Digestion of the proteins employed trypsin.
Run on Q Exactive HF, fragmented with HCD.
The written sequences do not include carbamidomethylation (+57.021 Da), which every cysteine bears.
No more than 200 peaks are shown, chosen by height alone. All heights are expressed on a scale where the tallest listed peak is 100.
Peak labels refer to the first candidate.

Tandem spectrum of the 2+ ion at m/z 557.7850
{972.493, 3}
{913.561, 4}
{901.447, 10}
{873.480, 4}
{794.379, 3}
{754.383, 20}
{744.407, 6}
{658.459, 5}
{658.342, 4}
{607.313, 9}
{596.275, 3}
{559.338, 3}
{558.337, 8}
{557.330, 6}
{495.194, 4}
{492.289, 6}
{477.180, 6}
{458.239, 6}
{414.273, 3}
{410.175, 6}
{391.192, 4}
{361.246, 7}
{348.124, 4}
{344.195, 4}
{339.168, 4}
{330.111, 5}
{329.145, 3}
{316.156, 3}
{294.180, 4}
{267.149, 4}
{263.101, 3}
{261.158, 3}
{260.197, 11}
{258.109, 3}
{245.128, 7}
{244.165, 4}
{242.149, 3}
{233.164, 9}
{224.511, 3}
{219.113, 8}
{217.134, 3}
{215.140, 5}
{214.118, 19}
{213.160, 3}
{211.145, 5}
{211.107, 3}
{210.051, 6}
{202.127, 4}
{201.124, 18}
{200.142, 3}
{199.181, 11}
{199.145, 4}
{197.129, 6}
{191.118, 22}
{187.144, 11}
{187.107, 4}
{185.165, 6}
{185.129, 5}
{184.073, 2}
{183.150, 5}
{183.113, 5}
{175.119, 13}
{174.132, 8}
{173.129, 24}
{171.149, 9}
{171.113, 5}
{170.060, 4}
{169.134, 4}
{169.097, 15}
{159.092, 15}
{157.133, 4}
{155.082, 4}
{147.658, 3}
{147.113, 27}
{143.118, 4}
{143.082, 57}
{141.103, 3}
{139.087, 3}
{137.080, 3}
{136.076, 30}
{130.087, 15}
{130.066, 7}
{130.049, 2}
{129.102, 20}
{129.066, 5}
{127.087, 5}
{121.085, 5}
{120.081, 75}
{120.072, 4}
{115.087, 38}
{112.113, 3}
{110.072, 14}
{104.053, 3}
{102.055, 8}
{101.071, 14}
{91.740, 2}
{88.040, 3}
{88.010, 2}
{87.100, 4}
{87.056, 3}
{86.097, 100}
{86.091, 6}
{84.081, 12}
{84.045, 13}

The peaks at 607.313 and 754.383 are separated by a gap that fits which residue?
The separation is 147.070, consistent with phenylalanine (F) at residue mass 147.068.

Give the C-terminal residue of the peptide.
Residue: lysine (K).

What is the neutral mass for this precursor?
Multiplying (m/z − 1.00728) by 2 gives a neutral mass of 1113.555 Da.

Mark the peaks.
y1	147.113
y2	260.197
y3	361.246
y4	492.289
y5	607.313
y6	754.383
y7	901.447
y8	972.493
b2	143.082
b3	214.118
y1-H2O	129.102
y1-NH3	130.087
a2	115.087
int. TI-CO	187.144
int. AF-CO	191.118
int. TI-H2O	197.129
int. TI	215.140
int. AF	219.113
int. FD	263.101
int. DMT-H2O	330.111
int. DMT	348.124
int. FFD	410.175
int. FDMT	495.194
imm K-NH3	84.081
imm L/I	86.097
imm D	88.040
imm M	104.053
imm F	120.081
imm L/I iso1	87.100
imm F iso1	121.085

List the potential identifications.
AAAFFDMTIK (near certain)

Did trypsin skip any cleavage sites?
None were missed.

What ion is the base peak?
The identity of the m/z 86.097 peak is imm L/I: the immonium ion of leucine or isoleucine.